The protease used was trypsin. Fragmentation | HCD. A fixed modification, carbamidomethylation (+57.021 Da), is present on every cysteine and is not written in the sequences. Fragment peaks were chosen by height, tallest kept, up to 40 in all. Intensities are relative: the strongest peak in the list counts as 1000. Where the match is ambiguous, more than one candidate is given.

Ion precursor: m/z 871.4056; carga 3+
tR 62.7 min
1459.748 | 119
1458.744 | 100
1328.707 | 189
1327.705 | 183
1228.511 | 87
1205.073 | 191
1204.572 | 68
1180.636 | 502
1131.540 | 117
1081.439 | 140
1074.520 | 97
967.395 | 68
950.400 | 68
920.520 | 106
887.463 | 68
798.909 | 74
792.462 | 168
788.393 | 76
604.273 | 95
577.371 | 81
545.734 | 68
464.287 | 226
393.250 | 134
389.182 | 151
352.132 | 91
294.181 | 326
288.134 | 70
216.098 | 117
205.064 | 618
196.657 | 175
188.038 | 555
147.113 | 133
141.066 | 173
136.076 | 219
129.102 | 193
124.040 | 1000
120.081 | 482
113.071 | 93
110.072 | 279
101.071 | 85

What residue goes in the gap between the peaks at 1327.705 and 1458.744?
Subtraction gives 131.039, which matches the residue mass of methionine (M) (131.040).

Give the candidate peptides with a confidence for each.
{"GM[Oxidation]FNTESSFHMFPYQSQIAVFK": "very strong, 99%"}

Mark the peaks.
y(1) 147.113 | y(2) 294.181 | y(3) 393.250 | y(4) 464.287 | y(5) 577.371 | y(7) 792.462 | y(8) 920.520 | y(10) 1180.636 | y(11) 1327.705 | y(12) 1458.744 | y(20)++ 1204.572 | b(2) 205.064 | b(3) 352.132 | y(1)-H2O 129.102 | b(2)-CH4SO 141.066 | b(3)-CH4SO 288.134 | int(NT) 216.098 | int(PYQ) 389.182 | int(PYQSQ) 604.273 | Imm-Q 101.071 | Imm-H 110.072 | Imm-F 120.081 | Imm-Y 136.076 | y(20)++ isotope 1205.073 | y(11) isotope 1328.707 | y(12) isotope 1459.748